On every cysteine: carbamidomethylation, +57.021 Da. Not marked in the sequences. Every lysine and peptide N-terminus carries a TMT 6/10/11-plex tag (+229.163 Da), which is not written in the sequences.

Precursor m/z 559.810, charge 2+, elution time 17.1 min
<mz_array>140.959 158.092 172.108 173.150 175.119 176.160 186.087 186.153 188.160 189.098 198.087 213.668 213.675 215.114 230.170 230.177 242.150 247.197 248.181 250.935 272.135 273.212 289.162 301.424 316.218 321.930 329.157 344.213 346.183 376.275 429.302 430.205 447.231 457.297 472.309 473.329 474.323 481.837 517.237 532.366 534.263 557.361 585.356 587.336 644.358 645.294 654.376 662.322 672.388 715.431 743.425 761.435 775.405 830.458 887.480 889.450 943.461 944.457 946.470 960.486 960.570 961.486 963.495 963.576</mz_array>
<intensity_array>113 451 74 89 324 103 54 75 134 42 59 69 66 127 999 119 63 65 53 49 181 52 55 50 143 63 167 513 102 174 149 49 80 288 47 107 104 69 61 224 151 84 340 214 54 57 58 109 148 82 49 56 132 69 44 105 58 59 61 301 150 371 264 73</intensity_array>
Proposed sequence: NLQSTGGGR
Confidence: 99%
Modified residues: only the fixed ones
Formula: C42[13C]4H80N15[15N]O16
Intensity explained: 56%
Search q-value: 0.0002
From protein: Glutamate receptor (Grin1, A2AI20)
Residues: 882-890
Organism: Mus musculus
Fragment matches:
158.092 y1-NH3
175.119 y1
215.114 y2-NH3
230.170 whole tag
242.150 internal LQ
272.135 y3-NH3
289.162 y3
316.218 a1
329.157 y4-NH3
344.213 b1
346.183 y4
429.302 a2
430.205 y5-NH3
447.231 y5
457.297 b2
517.237 y6-NH3
534.263 y6
557.361 a3
585.356 b3
645.294 y7-NH3
654.376 b4-H2O
662.322 y7
672.388 b4
775.405 y8
830.458 b6
887.480 b7

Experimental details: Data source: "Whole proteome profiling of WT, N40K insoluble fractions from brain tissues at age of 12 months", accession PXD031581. Sample organism: Mus musculus. Insoluble proteome of hippocampus from 12-month-old wild-type and N40K transgenic mice (splicing-related Alzheimer's disease model) was profiled to find protein changes in insoluble fractions. Samples were TMT-multiplexed and fractionated by basic pH reverse-phase chromatography before LC-MS/MS. Sample details: run type: fraction series; material: hippocampus; time: 12 months of age; extract: RIPA-insoluble fraction (8 M urea, 2% SDS); tmt mix: wild type and N40K transgenic; fraction: 36. For digestion, trypsin was used. The fragmentation method was HCD, and the measurements were made on Q Exactive HF.